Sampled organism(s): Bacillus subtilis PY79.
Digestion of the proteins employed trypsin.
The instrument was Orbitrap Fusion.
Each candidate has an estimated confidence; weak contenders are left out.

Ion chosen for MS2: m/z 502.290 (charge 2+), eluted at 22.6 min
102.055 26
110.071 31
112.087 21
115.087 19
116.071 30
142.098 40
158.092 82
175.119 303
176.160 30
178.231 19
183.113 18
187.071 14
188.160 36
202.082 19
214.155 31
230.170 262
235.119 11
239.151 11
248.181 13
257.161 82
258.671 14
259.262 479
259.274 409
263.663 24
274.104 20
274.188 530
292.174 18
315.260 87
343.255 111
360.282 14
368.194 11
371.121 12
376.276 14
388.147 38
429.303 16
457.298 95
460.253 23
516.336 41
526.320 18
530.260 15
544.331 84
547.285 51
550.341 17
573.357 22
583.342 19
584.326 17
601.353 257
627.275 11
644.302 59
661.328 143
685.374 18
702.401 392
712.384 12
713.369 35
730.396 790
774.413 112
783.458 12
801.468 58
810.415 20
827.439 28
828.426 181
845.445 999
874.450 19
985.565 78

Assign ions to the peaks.
m/z 175.119: y1 +R
m/z 274.188: y2 +V
m/z 460.253: y4 +GE
m/z 547.285: y5 +S
m/z 661.328: y6 +N
m/z 343.255: b1 +(+229.16)-L
m/z 457.298: b2 +N
m/z 544.331: b3 +S
m/z 601.353: b4 +G
m/z 730.396: b5 +E
m/z 158.092: y1-NH3
m/z 257.161: y2-NH3
m/z 530.260: y5-NH3
m/z 644.302: y6-NH3
m/z 526.320: b3-H2O
m/z 583.342: b4-H2O
m/z 584.326: b4-NH3
m/z 712.384: b5-H2O
m/z 713.369: b5-NH3
m/z 315.260: a1
m/z 429.303: a2
m/z 516.336: a3
m/z 573.357: a4
m/z 702.401: a5
m/z 187.071: int. GE
m/z 202.082: int. NS
m/z 274.104: int. SGE
m/z 388.147: int. NSGE
m/z 102.055: imm(E)
m/z 112.087: imm(R-NH3)
m/z 230.170: whole tag

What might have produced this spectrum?
(+229.16)-LNSGEVR
Confidence: very strong, 99%

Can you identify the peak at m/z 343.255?
It is b1 at m/z 343.255: the first residue (L), charge 1+.

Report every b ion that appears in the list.
b1, b2, b3, b4 and b5.

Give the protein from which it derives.
Large ribosomal subunit protein uL2 (rplB, P42919), residues 176 to 182.

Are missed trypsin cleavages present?
No missed cleavages.